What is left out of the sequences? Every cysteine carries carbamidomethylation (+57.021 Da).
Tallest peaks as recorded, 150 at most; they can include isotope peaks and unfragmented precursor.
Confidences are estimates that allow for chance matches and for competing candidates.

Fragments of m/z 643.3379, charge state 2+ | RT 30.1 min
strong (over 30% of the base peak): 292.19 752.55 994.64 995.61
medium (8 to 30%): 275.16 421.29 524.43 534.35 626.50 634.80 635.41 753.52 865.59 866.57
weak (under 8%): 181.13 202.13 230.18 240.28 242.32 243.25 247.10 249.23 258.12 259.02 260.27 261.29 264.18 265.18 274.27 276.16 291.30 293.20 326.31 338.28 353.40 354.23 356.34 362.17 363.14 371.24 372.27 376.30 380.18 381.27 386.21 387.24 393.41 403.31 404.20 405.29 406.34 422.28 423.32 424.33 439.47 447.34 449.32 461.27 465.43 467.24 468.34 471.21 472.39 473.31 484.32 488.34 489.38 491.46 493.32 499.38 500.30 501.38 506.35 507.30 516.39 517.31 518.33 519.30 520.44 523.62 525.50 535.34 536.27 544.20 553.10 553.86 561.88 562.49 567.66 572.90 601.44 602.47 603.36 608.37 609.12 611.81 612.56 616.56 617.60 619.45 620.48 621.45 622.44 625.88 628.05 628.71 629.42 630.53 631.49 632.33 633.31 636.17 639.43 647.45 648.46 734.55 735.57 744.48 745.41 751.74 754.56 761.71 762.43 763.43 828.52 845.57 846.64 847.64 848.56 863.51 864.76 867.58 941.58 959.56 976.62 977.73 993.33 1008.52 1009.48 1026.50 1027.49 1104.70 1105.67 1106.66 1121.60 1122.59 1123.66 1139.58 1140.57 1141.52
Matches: {"YQEILDTYIK": "99%"}
PTMs: none
Chemical formula: C60H92N12O19
Error: +0.8 ppm
Explained intensity: 75%
Backbone bonds with an ion: 7 of 9
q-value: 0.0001
From protein: Glutamine ABC transporter substrate-binding protein (B2M23_07330, A0AAC9QTI4)
Location: 248-257
Precursor neutral mass: 1284.661 Da
Marked peaks: 275.16 = b2-NH3, 292.19 = b2, 404.20 = b3-NH3, 421.29 = b3, 422.28 = b3 13C, 423.32 = y3, 424.33 = y3 13C, 517.31 = b4-NH3, 518.33 = b4-NH3 13C, 524.43 = y4, 525.50 = y4 13C, 534.35 = b4, 535.34 = b4 13C, 561.88 = y9^2, 621.45 = y5-H2O, 752.55 = y6, 753.52 = y6 13C, 762.43 = b6, 763.43 = b6 13C, 865.59 = y7, 866.57 = y7 13C, 976.62 = y8-H2O, 977.73 = y8-H2O 13C, 994.64 = y8, 995.61 = y8 13C, 1139.58 = b9, 1140.57 = b9 13C

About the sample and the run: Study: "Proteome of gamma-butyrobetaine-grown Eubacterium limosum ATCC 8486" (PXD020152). The sample was taken from Eubacterium limosum. The sample: strain: ATCC 8486; genome: CP019962.1; material: cells; treatment: gamma-butyrobetaine as growth substrate; dose: 50 mM; medium: defined anaerobic low salt medium. Digestion was done with trypsin. Recorded on Orbitrap Fusion. MS2 resolution: low (0.5 m/z tolerance).